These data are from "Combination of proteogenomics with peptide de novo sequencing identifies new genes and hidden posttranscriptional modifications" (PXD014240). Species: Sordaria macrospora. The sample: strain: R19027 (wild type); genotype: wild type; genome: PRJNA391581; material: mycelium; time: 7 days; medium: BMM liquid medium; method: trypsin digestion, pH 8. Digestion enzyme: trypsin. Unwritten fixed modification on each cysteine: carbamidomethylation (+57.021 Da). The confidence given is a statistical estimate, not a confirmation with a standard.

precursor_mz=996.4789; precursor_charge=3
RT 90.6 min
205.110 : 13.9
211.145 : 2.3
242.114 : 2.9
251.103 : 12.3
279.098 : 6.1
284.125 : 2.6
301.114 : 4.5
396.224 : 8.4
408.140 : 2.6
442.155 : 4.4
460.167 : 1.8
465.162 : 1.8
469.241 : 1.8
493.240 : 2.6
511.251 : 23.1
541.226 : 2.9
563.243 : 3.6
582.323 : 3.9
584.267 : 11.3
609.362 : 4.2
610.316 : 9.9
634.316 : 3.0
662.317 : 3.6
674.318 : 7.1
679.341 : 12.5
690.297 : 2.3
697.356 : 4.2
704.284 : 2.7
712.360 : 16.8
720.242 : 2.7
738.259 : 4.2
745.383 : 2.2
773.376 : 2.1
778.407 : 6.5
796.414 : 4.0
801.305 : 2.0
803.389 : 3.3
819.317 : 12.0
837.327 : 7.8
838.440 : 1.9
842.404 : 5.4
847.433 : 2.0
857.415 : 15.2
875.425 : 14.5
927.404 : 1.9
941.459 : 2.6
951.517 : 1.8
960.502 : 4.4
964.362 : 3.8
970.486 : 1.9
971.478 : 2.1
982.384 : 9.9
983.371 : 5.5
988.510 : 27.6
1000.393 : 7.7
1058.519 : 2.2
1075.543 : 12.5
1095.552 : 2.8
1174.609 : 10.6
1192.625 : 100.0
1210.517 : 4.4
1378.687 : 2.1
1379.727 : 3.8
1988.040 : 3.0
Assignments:
y5+ 609.36
y7+ 838.44
y8+ 951.52
y11+ 1192.63
y19+ 1988.04
b2+ 279.10
b3+ 408.14
b4+ 465.16
b7+ 738.26
b8+ 837.33
b9+ 1000.39
b11+ 1210.52
y11-H2O+ 1174.61
b7-H2O+ 720.24
b8-H2O+ 819.32
b9-H2O+ 982.38
a2+ 251.10
internal-PL 211.15
internal-PGS 242.11
internal-GQD 301.11
internal-PLGQ 396.22
internal-PGSLN 469.24
internal-PLGQD 511.25
internal-PGSLND 584.27
Peptide matches: {"DYEGTGDVYPLGQDVSVPGSLNDKYLSV": "90%"}
Mods: none
Elemental formula: C132H199N31O48
Precursor error: +2.2 ppm
Explained intensity: 52%
Bonds covered: 11 of 27
Organism: Sordaria macrospora
Peptide ends: one end was not made by the enzyme
Residues the ladder does not order: D1-Y2, T5-D7, P10-L11, G12-V17, P18-S20, N22-D23, K24-V28